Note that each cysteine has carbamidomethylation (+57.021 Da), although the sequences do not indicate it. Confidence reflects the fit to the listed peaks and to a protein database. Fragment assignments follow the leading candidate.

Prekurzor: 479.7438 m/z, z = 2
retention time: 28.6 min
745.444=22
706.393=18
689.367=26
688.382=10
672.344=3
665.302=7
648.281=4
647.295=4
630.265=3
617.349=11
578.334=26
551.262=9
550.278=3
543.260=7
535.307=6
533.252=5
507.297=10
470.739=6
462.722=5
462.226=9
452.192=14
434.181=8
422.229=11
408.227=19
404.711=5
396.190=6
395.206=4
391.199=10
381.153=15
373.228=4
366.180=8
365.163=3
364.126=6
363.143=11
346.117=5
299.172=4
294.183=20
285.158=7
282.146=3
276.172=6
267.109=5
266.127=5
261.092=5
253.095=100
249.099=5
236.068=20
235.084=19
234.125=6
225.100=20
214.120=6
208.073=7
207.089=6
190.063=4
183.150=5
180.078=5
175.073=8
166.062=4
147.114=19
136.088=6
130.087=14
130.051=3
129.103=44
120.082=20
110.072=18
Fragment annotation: y(1) +K (147.114); y(2) +F (294.183); y(3) +N (408.227); y(4) +V (507.297); y(5) +A (578.334); y(6) +Q (706.393); y(7)++ +H (422.229); b(2) +DH (253.095); b(3) +Q (381.153); b(4) +A (452.192); b(5) +V (551.262); b(6) +N (665.302); y(1)-H2O (129.103); y(1)-NH3 (130.087); y(2)-H2O (276.172); y(3)-NH3 (391.199); y(6)-NH3 (689.367); b(2)-H2O (235.084); b(3)-H2O (363.143); b(3)-NH3 (364.126); b(4)-H2O (434.181); b(5)-H2O (533.252); b(6)-H2O (647.295); b(6)-NH3 (648.281); a(2) (225.100); precursor-H2O++ (470.739); int(VN) (214.120); int(HQ) (266.127); int(AVN) (285.158); int(QAV) (299.172); H immonium (110.072); F immonium (120.082)
Call: DHQAVNFK (99%)
Elemental formula: C42H63N13O13 | Calculated mass: 957.4668 Da | Explained intensity: 71% | Bond coverage: 7 of 7 | Taxon: Homo sapiens | Neutral mass: 957.473 Da | Residues whose order the peaks leave open: none

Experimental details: Taxonomy: Homo sapiens. MS2 fragmentation method: HCD.